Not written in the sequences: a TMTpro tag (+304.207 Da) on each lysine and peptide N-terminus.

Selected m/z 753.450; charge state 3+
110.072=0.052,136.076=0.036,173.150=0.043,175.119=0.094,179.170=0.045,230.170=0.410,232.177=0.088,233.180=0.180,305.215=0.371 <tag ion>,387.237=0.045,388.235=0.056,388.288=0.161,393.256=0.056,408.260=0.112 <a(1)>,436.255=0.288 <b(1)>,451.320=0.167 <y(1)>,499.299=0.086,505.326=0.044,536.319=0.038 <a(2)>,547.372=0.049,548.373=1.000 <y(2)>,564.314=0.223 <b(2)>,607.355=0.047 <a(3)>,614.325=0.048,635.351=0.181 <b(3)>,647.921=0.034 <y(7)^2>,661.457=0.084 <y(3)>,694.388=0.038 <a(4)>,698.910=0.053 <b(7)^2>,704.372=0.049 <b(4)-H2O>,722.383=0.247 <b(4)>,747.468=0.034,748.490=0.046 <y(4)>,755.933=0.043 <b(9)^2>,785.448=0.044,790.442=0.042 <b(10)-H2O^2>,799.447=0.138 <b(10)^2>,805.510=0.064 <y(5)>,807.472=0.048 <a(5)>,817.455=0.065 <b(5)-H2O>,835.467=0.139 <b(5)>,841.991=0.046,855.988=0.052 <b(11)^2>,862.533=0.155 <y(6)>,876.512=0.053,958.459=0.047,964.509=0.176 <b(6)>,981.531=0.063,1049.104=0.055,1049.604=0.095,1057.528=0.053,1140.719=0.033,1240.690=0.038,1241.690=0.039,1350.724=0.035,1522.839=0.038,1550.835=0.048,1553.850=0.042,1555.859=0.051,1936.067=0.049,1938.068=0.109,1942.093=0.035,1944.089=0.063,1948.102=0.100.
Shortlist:
1. MQASIEKGGSLPK (confidence 0.99)
Modified residues: only the fixed ones | Intensity explained: 59% | Cleavages seen: 12 of 12 | Organism: Homo sapiens | Measured neutral mass: 2257.328 Da | Stretches of unproven order: none

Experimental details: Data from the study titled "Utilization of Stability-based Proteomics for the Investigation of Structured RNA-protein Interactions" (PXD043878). Source species: Homo sapiens. Proteins were subjected to digestion with trypsin. Which instrument and fragmentation? Orbitrap Exploris 480 and HCD.